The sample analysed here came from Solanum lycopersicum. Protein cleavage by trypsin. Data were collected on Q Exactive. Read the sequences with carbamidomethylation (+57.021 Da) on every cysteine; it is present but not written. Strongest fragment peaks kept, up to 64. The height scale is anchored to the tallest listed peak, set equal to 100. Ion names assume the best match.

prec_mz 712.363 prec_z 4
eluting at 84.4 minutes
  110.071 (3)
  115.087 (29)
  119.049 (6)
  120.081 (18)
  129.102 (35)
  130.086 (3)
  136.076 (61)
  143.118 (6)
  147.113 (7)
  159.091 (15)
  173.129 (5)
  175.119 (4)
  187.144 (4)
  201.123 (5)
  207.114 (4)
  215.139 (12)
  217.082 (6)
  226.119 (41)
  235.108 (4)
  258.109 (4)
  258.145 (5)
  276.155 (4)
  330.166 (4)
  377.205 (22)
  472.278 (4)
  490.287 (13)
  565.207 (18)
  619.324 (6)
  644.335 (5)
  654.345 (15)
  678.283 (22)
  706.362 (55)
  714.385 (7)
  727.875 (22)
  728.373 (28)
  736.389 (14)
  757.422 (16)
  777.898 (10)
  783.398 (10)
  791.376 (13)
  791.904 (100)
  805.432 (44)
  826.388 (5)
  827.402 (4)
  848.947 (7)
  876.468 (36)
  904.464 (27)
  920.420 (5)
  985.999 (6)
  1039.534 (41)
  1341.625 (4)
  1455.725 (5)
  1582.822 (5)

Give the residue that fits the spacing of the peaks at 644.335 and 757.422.
Peak-to-peak difference 113.087; matches leucine or isoleucine (L/I), residue mass 113.084.

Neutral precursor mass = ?
2845.423 Da, which is the difference m/z − 1.00728 multiplied by 4.

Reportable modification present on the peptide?
Nope.

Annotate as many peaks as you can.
{"147.11": "y1", "276.16": "y2", "377.21": "y3", "490.29": "y4", "619.32": "y5", "706.36": "y6", "805.43": "y7", "876.47": "y8", "1039.53": "y9", "644.34": "b5", "757.42": "b6", "654.35": "b11(2+)", "727.88": "b12(2+)", "1582.82": "b13", "791.90": "b13(2+)", "904.46": "b15(2+)", "986.00": "b16(2+)", "129.10": "y1-18", "130.09": "y1-17", "258.15": "y2-18", "472.28": "y4-18", "783.40": "b13-17(2+)", "187.14": "LT-28 internal", "207.11": "YA-28 internal", "215.14": "LT internal", "217.08": "ES internal", "226.12": "QP internal", "235.11": "YA internal", "330.17": "LES internal", "110.07": "imm. H", "120.08": "imm. F", "136.08": "imm. Y", "159.09": "imm. W", "728.37": "b12(2+) isotope"}

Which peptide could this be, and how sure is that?
- KLESWLIENHGFQPQYAVSELTEK (confidence 0.99)